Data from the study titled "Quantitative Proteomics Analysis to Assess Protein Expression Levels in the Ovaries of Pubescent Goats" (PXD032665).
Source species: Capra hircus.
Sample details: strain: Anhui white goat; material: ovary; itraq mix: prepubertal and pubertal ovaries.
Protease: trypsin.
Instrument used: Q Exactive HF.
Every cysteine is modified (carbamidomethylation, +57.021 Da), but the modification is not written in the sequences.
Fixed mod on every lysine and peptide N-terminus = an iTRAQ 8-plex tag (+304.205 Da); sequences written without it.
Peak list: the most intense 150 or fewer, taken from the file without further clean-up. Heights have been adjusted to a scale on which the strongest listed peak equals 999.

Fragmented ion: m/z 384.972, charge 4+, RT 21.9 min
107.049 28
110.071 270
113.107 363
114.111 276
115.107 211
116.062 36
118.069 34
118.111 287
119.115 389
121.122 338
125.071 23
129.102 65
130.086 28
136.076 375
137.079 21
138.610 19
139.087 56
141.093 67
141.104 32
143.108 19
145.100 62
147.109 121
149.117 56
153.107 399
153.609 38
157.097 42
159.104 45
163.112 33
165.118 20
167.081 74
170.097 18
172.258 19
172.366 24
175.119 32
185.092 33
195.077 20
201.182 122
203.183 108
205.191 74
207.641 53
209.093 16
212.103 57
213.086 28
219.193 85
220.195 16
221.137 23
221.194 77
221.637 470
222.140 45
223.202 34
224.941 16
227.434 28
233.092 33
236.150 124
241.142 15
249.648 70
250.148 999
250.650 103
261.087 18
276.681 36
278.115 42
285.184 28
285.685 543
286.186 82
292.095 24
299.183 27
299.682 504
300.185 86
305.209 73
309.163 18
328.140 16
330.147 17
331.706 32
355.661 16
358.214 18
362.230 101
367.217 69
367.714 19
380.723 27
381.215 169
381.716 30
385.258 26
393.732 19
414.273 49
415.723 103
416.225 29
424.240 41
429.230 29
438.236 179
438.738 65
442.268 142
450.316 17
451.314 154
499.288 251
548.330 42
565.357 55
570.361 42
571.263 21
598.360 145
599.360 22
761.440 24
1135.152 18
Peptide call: HGVYNPNK
Chance of being right: 0.99
Other contenders: -
Modifications: only the fixed ones
Theoretical neutral mass: 1535.8670 Da
Share of listed intensity explained: 64%
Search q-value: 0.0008
Protein: Malate dehydrogenase (MDH2, A0A8C2S6Z1)
Residues: 166-173
Measured neutral mass: 1535.859 Da
Residues whose order the peaks leave open: none
Peaks accounted for:
451.314 y1+
565.357 y2+
331.706 y3++
442.268 b1+
221.637 b1++
499.288 b2+
250.148 b2++
598.360 b3+
299.682 b3++
381.215 b4++
438.236 b5++
548.330 y2-NH3+
241.142 b2-H2O++
429.230 b5-H2O++
414.273 a1+
570.361 a3+
129.102 int GV-CO
157.097 int GV
212.103 int NP
110.071 immonium H
136.076 immonium Y
305.209 intact tag
113.107 reporter
114.111 reporter
115.107 reporter
118.111 reporter
119.115 reporter
121.122 reporter
137.079 immonium Y iso1
222.140 b1++ iso1
250.650 b2++ iso1
300.185 b3++ iso1
381.716 b4++ iso1
438.738 b5++ iso1
599.360 b3+ iso1